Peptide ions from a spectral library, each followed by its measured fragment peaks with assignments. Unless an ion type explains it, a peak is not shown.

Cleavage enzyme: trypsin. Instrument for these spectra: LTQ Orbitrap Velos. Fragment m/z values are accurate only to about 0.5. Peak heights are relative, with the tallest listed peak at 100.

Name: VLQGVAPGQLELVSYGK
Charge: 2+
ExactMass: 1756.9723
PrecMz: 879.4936
mz: [341.17, 367.10, 454.19, 455.15, 469.24, 480.19, 497.24, 498.12, 540.42, 551.19, 552.24, 553.21, 568.31, 569.24, 666.35, 667.40, 773.33, 829.89, 850.33, 908.47, 909.38, 1092.51, 1093.51, 1094.52, 1190.58, 1191.56, 1205.61, 1206.54, 1261.65, 1262.60, 1304.63, 1305.62, 1360.69, 1391.76, 1417.70, 1418.69, 1554.80, 1555.85]
intensity: [3.0, 4.2, 10.2, 1.6, 4.3, 2.1, 11.5, 2.4, 2.3, 6.0, 1.5, 2.6, 22.7, 3.6, 2.7, 1.4, 15.7, 2.2, 2.0, 3.6, 1.1, 2.1, 3.3, 1.8, 100.0, 48.3, 2.4, 1.4, 58.7, 29.7, 11.3, 6.2, 2.4, 1.3, 10.1, 6.6, 1.8, 1.4]
annotation: ["b3", "y3", "y4", "y4 isotope", "a5", "b5-NH3", "b5", "b5 isotope", "a6", "b6-NH3", "b6-NH3 isotope", "y5", "b6", "b6 isotope", "y6", "y6 isotope", "y15++", "y16++", "b9", "y8", "y8 isotope", "b11", "y10", "y10 isotope", "y11", "y11 isotope", "b12", "b12 isotope", "y12", "y12 isotope", "b13", "b13 isotope", "y13", "b14", "y14", "y14 isotope", "b15", "b15 isotope"]
Reliability: 0.99

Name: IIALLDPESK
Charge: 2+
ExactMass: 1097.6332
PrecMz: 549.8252
mz: [199.10, 227.03, 298.11, 383.24, 411.22, 412.17, 460.17, 461.11, 524.31, 525.24, 540.95, 575.22, 576.17, 639.36, 640.29, 688.26, 689.26, 801.36, 802.31, 865.40, 866.49, 872.41, 873.36, 952.45]
intensity: [11.3, 15.7, 12.5, 7.5, 21.9, 2.9, 12.4, 1.8, 25.4, 5.0, 6.8, 37.8, 6.8, 11.8, 2.1, 42.0, 9.5, 20.7, 5.8, 3.4, 1.1, 100.0, 31.1, 2.7]
annotation: ["a2", "b2", "b3", "a4", "b4", "b4 isotope", "y4", "y4 isotope", "b5", "b5 isotope", "prec-H2O++", "y5", "y5 isotope", "b6", "b6 isotope", "y6", "y6 isotope", "y7", "y7 isotope", "b8", "b8 isotope", "y8", "y8 isotope", "b9"]
Reliability: 0.99

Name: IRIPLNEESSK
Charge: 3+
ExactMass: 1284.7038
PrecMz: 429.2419
mz: [240.59, 270.12, 297.15, 321.15, 347.10, 354.17, 383.23, 384.18, 450.20, 451.17, 480.31, 483.21, 508.77, 579.25, 580.20, 586.97, 593.41, 594.37, 676.26, 677.22, 693.28, 694.21, 707.40, 708.37]
intensity: [27.7, 6.3, 55.3, 30.7, 59.5, 73.4, 30.9, 6.4, 46.9, 8.9, 4.5, 16.7, 10.9, 69.9, 14.8, 9.0, 57.7, 17.3, 22.5, 6.2, 100.0, 29.6, 9.3, 3.5]
annotation: ["b4++", "b2", "b5++", "y3", "y6++", "b6++", "b3", "b3 isotope", "y4", "y4 isotope", "b4", "b8++", "y9++", "y5", "y5 isotope", "y10++", "b5", "b5 isotope", "y6-NH3", "y6-NH3 isotope", "y6", "y6 isotope", "b6", "b6 isotope"]
Reliability: 0.99